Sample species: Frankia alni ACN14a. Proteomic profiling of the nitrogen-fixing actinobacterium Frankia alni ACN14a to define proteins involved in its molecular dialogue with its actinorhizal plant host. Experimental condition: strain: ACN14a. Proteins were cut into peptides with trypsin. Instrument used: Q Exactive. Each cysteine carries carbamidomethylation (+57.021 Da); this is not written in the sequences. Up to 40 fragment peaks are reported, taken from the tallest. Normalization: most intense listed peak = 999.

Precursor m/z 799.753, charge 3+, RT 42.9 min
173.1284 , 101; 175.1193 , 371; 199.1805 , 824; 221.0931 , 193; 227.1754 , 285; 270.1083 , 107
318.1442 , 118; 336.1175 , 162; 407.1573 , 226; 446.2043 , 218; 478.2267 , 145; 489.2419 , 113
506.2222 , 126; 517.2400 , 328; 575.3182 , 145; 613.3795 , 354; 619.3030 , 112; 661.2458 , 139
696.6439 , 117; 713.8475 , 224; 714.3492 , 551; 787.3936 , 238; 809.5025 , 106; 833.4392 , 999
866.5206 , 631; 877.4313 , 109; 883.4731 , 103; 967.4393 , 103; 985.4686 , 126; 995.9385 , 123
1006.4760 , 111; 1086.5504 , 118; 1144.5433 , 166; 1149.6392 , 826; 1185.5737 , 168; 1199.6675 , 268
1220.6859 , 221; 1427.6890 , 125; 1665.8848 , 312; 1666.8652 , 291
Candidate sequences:
#1 LIYGDAVPGYQAPADGPVPAAAKR (confidence 0.90)
Modifications: none
Theoretical neutral mass: 2396.2488 Da
Share of listed intensity explained: 64%
Cleavages seen: 8 of 23
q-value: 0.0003
Observed mass: 2396.237 Da
Stretches of unproven order: Y3-V7, P8-Q11, P13-D15, P17-V18, P19-K23
Peak annotations:
175.1193	y1
199.1805	a2
221.0931	int. YG
227.1754	b2
270.1083	int. DGP
318.1442	int. PGY
336.1175	int. YGD
407.1573	int. YGDA
446.2043	int. PGYQ
517.2400	int. PGYQA
575.3182	y12++
613.3795	y6
809.5025	y8
833.4392	y17++
866.5206	y9
1149.6392	y12
1220.6859	y13
1665.8848	y17